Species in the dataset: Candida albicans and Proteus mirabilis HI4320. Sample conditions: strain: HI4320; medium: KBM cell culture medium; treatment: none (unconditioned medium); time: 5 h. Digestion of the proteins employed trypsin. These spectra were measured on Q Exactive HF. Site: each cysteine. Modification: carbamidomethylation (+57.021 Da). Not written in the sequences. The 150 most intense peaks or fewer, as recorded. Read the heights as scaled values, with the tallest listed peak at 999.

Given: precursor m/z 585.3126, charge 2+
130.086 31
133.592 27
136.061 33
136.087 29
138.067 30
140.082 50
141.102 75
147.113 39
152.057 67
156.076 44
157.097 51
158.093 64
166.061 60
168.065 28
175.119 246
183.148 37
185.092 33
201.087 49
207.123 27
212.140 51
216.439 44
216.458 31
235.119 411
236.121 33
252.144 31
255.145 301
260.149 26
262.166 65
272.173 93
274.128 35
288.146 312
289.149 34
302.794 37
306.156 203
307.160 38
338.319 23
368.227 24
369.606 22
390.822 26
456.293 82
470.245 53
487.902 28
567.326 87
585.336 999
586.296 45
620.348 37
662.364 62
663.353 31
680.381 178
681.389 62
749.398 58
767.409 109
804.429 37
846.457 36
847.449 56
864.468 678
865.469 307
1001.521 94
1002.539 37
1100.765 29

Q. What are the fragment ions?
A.
mz,ion
864.468,y(8)+
235.119,internal PH
288.146,b(3)-H2O+
865.469,y(8)+ isotope
175.119,y(1)+
306.156,b(3)+
680.381,y(6)+
767.409,y(7)+
1001.521,y(9)+
141.102,a(2)+
158.093,y(1)-NH3+
662.364,y(6)-H2O+
681.389,y(6)+ isotope
749.398,y(7)-H2O+
847.449,y(8)-NH3+
470.245,y(4)+
157.097,internal PS-CO
307.160,b(3)+ isotope
846.457,y(8)-H2O+
289.149,b(3)-H2O+ isotope
185.092,internal PS
236.121,internal PH isotope
663.353,y(6)-NH3+
207.123,internal PH-CO

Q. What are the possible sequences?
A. APHPSPLSAHR (confidence 99%)

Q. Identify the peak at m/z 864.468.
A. Ion y(8)+ is the peak at m/z 864.468: the last 8 residues (PSPLSAHR), charge 1+.

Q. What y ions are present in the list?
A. y1, y4, y6, y7, y8 and y9.